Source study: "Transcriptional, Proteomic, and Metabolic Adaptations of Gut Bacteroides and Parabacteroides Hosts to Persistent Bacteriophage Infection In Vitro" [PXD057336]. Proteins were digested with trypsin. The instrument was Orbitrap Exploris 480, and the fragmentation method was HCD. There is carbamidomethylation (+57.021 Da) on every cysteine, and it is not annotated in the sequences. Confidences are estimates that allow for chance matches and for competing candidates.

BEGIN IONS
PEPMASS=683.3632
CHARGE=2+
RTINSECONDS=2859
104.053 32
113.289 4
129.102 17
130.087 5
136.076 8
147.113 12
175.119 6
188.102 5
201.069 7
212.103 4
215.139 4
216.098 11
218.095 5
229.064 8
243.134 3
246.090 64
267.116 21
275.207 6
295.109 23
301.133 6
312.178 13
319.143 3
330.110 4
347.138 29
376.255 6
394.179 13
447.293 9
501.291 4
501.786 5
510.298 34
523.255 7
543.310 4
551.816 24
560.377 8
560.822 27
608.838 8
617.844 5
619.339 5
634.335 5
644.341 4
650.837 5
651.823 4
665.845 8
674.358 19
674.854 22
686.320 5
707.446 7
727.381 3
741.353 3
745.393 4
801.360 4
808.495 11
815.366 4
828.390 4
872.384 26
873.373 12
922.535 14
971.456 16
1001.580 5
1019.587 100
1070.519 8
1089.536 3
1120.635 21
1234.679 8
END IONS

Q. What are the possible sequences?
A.
* MNTPNTFLATKK (0.99)

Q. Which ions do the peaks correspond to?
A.
104.053 → Imm-M
129.102 → y1-H2O
130.087 → y1-NH3
147.113 → y1
188.102 → int(NT-CO)
212.103 → int(PN)
216.098 → int(NT)
218.095 → a2
229.064 → b2-NH3
246.090 → b2
275.207 → y2
319.143 → a3
330.110 → b3-NH3
347.138 → b3
376.255 → y3
447.293 → y4
501.291 → y9-H2O²⁺
501.786 → y9-NH3²⁺
510.298 → y9²⁺
551.816 → y10-H2O²⁺
560.377 → y5
560.822 → y10²⁺
608.838 → y11-H2O²⁺
617.844 → y11²⁺
644.341 → int(PNTFLA)
674.358 → precursor-H2O²⁺
674.854 → precursor-NH3²⁺
707.446 → y6
808.495 → y7
922.535 → y8
1001.580 → y9-H2O
1019.587 → y9
1120.635 → y10
1234.679 → y11

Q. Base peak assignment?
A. That peak, m/z 1019.587, is y9: the last 9 residues (PNTFLATKK), charge 1+.